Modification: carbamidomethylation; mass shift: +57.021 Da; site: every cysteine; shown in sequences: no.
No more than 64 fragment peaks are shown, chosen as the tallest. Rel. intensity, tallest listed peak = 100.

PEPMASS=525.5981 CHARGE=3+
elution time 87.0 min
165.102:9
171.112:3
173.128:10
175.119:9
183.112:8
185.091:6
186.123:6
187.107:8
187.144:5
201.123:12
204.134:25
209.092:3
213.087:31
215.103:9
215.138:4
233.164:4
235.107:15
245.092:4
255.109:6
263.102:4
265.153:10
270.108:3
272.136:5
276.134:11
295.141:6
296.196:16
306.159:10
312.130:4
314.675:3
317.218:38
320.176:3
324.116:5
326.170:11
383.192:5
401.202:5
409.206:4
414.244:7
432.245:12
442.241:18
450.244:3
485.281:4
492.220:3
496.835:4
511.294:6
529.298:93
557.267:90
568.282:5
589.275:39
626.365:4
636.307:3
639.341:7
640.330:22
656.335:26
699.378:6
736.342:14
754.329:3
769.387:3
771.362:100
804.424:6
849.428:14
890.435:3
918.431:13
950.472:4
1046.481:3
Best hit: DRGIDVDFQPDLGK 0.99
Elemental formula: C68H107N19O24
Calculated monoisotopic mass: 1573.7736 Da
Matched intensity: 72%
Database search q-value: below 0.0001
Neutral mass: 1573.772 Da
Stretches of unproven order: D1-R2, G3-I4, G13-K14
Fragment annotation: y2 at 204.134, y3 at 317.218, y4 at 432.245, y5 at 529.298, y5++ at 265.153, y7 at 804.424, b2 at 272.136, b4 at 442.241, b5 at 557.267, b6 at 656.335, b7 at 771.362, b8 at 918.431, b9 at 1046.481, y2-H2O at 186.123, y2-NH3 at 187.107, y6-H2O at 639.341, y6-NH3 at 640.330, y6-H2O++ at 320.176, b2-NH3 at 255.109, b3-NH3 at 312.130, b7-NH3 at 754.329, a4 at 414.244, a8 at 890.435, GI internal at 171.112, PD-CO internal at 185.091, PD internal at 213.087, DV internal at 215.103, DF-CO internal at 235.107, DF internal at 263.102, FQ internal at 276.134, PDL internal at 326.170, PDLG internal at 383.192

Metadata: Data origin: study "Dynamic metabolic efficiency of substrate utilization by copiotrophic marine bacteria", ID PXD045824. The study's record names Alteromonas macleodii and Ruegeria pomeroyi DSS-3. Sample conditions: strain: DSS-3; material: cells; medium: acetate. Digestion of the proteins employed trypsin. Data were collected on Orbitrap Fusion.